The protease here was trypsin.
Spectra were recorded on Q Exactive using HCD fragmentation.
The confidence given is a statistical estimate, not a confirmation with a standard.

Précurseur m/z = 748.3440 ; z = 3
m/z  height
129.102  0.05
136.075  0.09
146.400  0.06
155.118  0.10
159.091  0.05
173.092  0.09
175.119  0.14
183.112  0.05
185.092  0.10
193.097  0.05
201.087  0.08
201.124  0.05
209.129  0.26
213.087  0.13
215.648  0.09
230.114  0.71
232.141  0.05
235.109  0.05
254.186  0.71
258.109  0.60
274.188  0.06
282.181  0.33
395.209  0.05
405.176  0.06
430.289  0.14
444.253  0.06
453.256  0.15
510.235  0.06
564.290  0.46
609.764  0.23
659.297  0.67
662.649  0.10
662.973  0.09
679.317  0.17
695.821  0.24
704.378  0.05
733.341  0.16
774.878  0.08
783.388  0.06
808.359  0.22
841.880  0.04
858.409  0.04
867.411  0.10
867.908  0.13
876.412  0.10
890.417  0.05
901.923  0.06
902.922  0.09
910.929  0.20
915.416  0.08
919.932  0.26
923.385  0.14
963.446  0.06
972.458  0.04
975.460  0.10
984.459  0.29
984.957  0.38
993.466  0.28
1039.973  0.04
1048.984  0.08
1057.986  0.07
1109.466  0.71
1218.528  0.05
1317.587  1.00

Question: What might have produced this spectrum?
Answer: (cam)-AEFSGEC(cam)SNLADRGFDRVR
Posterior probability: 0.85
Could also be: none

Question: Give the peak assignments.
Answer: 175.12 = y1+, 215.65 = y3++, 230.11 = a2+, 258.11 = b2+, 274.19 = y2+, 405.18 = b3+, 430.29 = y3+, 444.25 = y7-H2O++, 453.26 = y7++, 662.65 = y17+++, 774.88 = y13-NH3++, 783.39 = y13++, 867.41 = y15-H2O++, 867.91 = y15-NH3++, 876.41 = y15++, 910.93 = y16-H2O++, 919.93 = y16++, 984.46 = y17-H2O++, 984.96 = y17-NH3++, 993.47 = y17++, 1048.98 = y18-H2O++, 1057.99 = y18++